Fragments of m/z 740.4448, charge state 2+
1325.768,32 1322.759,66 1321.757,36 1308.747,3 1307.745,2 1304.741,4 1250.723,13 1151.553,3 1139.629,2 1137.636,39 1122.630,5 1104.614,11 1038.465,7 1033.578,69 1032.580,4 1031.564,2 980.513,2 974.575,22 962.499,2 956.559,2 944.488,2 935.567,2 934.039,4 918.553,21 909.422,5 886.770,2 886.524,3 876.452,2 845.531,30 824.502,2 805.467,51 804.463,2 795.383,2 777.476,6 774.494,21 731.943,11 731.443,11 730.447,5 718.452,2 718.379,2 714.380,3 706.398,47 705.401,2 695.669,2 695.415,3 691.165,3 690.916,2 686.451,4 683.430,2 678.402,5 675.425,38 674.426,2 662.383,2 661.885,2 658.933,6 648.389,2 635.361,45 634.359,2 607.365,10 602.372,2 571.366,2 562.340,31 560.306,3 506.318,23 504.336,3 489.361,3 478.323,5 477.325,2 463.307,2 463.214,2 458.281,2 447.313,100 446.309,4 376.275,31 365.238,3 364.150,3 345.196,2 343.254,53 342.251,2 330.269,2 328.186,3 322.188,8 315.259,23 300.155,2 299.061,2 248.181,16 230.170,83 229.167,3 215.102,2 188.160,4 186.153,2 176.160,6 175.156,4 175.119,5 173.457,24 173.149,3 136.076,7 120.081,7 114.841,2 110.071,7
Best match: [+229.1629]-LYEAVIDAK[+229.1629]
Conf.: almost certain
Modifications: a TMT 6/10/11-plex tag on the N-terminus and a TMT 6/10/11-plex tag on K9 | Mass error: +0.0 ppm | Explained intensity: 68% | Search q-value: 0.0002 | From protein: DmX-like protein 1 (DMXL1, Q9Y485) | Protein positions: 772-780 | Protein's organism: Homo sapiens | Measured neutral mass: 1478.875 Da | Order not shown by the fragments: none
What each peak is:
- 376.275: y1
- 447.313: y2
- 562.340: y3
- 675.425: y4
- 774.494: y5
- 845.531: y6
- 974.575: y7
- 1137.636: y8
- 343.254: b1
- 506.318: b2
- 635.361: b3
- 706.398: b4
- 805.467: b5
- 918.553: b6
- 1033.578: b7
- 1104.614: b8
- 956.559: y7-H2O
- 315.259: a1
- 478.323: a2
- 607.365: a3
- 678.402: a4
- 777.476: a5
- 731.443: precursor-H2O++
- 300.155: EAV internal
- 328.186: VID internal
- 364.150: YEA internal
- 136.076: Y immonium
- 230.170: cleaved tag
- 731.943: precursor-H2O++ iso1

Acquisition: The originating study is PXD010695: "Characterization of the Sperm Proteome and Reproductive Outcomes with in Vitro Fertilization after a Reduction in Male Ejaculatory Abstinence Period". Material from Homo sapiens was analysed. Experimental condition: material: sperm from semen; clinical group: normal. Cleavage enzyme: trypsin. Fragmentation was carried out by HCD, with Orbitrap Fusion as the instrument.